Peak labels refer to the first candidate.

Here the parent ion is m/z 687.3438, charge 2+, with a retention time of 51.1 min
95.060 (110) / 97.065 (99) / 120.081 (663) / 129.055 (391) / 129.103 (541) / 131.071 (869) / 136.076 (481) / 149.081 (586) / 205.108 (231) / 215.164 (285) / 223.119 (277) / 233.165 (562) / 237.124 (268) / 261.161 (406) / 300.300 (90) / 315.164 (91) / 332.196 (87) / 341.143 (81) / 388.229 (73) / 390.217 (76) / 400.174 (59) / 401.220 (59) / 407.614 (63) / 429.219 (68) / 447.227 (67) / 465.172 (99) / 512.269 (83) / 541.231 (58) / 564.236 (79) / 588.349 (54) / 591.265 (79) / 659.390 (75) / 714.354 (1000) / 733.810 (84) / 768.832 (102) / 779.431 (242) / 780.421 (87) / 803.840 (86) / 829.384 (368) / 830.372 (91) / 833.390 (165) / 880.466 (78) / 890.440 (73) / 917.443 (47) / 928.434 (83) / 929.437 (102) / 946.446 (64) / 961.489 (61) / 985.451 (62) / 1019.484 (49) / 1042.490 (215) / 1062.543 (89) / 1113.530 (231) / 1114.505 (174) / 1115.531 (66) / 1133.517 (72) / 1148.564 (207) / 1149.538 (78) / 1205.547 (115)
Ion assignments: F immonium (120.081) | a2 (233.165) | b2 (261.161) | b3 (332.196) | y3 (388.229) | b4-NH3 (429.219) | y6 (714.354) | y7 (829.384) | y8 (928.434) | y9 (1042.490) | y10 (1113.530)
First choice: FLANVDPNDVNR [high, 99%]
Chemical formula: C59H92N18O20
Precursor error: -0.3 ppm
Backbone bonds with an ion: 6 of 11
Measured neutral mass: 1372.673 Da
Residues whose order the peaks leave open: F1-L2, P7-D9, V10-R12

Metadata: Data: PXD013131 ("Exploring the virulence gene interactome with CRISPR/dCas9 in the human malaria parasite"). The sample material stems from Plasmodium falciparum 3D7. Experimental condition: strain: 3D7. The proteins were cleaved with trypsin. The peptide ions were fragmented by HCD; the mass spectrometer was Q Exactive HF-X.